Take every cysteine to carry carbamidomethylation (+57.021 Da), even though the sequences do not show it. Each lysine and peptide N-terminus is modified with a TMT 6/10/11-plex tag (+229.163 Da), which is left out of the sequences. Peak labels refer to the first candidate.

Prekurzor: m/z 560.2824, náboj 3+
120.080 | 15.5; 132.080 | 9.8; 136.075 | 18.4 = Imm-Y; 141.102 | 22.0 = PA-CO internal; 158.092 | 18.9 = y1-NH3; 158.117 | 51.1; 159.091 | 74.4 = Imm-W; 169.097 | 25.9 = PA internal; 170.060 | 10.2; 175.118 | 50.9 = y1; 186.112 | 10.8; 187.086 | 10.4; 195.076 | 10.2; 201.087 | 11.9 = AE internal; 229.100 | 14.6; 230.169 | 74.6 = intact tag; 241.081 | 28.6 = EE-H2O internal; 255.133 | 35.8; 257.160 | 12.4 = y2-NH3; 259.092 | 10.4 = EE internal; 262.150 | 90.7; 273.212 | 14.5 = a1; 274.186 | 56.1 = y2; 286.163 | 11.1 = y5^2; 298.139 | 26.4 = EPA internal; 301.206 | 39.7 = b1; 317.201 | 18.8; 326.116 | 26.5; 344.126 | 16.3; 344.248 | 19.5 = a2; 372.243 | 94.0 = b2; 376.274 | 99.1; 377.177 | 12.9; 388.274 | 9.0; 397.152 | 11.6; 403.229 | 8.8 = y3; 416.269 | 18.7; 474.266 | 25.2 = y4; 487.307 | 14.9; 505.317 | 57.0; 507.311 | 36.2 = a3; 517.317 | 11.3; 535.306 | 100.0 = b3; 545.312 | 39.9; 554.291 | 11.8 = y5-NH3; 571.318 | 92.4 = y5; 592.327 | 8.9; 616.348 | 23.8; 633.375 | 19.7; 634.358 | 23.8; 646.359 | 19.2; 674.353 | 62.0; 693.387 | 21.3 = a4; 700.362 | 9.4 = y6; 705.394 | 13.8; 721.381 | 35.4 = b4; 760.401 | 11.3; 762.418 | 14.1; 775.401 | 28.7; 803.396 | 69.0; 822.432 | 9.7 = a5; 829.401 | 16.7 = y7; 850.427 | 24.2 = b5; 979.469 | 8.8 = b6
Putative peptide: AAYWEEEPAEVR (99%)
Elemental formula: C73[13C]4H112N17[15N]O24; Monoisotopic mass: 1677.8201 Da; Precursor mass error: +3.1 ppm; Bond coverage: 11 of 11; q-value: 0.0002; Protein: SEC23-interacting protein (SEC23IP, Q9Y6Y8); Species: Homo sapiens; Order taken from the database: none

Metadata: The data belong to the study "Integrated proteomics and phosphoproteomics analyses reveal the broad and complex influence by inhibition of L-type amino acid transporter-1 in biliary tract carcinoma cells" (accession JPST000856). Sample from Homo sapiens. Sample details: strain: KKU-055; material: biliary tract cancer cells; extract: whole proteome. Digestion was done with trypsin. Data acquired on Q Exactive.